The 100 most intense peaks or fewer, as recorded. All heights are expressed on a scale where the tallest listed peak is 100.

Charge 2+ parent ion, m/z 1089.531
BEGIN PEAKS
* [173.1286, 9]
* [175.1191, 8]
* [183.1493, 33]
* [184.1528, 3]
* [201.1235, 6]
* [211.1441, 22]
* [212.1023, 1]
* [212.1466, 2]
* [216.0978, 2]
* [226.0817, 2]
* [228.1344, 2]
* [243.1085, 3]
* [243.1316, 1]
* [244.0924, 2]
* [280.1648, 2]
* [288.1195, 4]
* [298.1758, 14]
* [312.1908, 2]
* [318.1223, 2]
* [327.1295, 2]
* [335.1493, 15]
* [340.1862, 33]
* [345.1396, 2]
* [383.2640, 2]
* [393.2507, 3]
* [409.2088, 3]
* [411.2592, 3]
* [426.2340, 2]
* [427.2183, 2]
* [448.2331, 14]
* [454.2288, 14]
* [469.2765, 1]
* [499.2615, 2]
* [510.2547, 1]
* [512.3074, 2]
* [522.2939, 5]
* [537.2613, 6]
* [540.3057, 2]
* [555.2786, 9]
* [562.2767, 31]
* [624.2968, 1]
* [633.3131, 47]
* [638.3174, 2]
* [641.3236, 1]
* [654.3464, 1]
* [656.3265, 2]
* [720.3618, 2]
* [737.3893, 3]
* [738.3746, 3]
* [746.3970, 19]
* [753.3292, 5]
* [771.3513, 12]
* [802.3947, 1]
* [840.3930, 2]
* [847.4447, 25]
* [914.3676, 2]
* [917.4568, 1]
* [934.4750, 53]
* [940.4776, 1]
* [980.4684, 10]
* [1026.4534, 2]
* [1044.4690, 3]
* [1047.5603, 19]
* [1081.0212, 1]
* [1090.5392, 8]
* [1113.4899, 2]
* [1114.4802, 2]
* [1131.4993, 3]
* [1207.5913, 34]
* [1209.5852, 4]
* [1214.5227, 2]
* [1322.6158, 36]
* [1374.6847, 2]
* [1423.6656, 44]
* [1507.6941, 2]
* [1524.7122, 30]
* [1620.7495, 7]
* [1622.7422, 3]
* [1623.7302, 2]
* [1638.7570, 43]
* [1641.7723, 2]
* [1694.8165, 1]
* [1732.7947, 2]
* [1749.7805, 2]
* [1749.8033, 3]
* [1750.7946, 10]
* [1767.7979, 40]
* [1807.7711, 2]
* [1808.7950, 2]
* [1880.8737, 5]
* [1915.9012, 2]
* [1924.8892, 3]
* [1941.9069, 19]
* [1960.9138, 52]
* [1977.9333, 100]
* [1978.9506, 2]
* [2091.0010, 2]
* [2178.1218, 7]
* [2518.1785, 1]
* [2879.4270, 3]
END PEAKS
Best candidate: SLPIENTTDC(+57.02)LSTLANLC(+57.02)R, probability 0.99
Intensity explained: 85% | Bond coverage: 18 of 18 | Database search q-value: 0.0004 | From protein: CYRIA/CYRIB Rac1 binding domain-containing protein (NEMVEDRAFT_v1g237060, A7SA43) | Residues: 214-232
What each peak is: 1977.9333: y17, 934.4750: y8, 1960.9138: y17-NH3, 633.3131: y5, 1423.6656: y12, 1638.7570: y14, 1767.7979: y15, 1322.6158: y11, 1207.5913: y10, 183.1493: internal-LP-CO, 340.1862: internal-PIE, 562.2767: y4, 1524.7122: y13, 847.4447: y7, 211.1441: internal-LP, 1047.5603: y9, 746.3970: y6, 335.1493: y2, 448.2331: y3, 298.1758: b3, 454.2288: internal-PIEN, 980.4684: y17-H2O²⁺, 555.2786: internal-PIENT, 173.1286: a2, 175.1191: y1, 1620.7495: y14-H2O, 201.1235: b2, 1880.8737: y16, 522.2939: b5-H2O, 411.2592: b4, 737.3893: b7-H2O, 393.2507: b4-H2O, 184.1528: internal-LP-CO+i, 1131.4993: b10, 512.3074: a5, 327.1295: internal-ENT-H2O, 2091.0010: y18, 1749.7805: y15-H2O, 280.1648: b3-H2O, 656.3265: internal-PIENTT, 212.1466: internal-LP+i, 244.0924: internal-EN, 1978.9506: y17+i, 540.3057: b5, 216.0978: internal-NT, 1113.4899: b10-H2O, 345.1396: internal-ENT, 318.1223: y2-NH3, 383.2640: a4, 1507.6941: y13-NH3, 228.1344: internal-NL, 226.0817: internal-EN-H2O, 654.3464: b6, 243.1316: internal-IE, 1081.0212: p-NH3²⁺, 917.4568: y8-NH3

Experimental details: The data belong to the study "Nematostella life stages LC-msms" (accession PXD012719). This sample is of Nematostella vectensis origin. Proteins were cut into peptides with trypsin. MS/MS acquired on Q Exactive. Peaks come from MaxQuant's processed lists, in which most multiply charged fragments are given as 1+.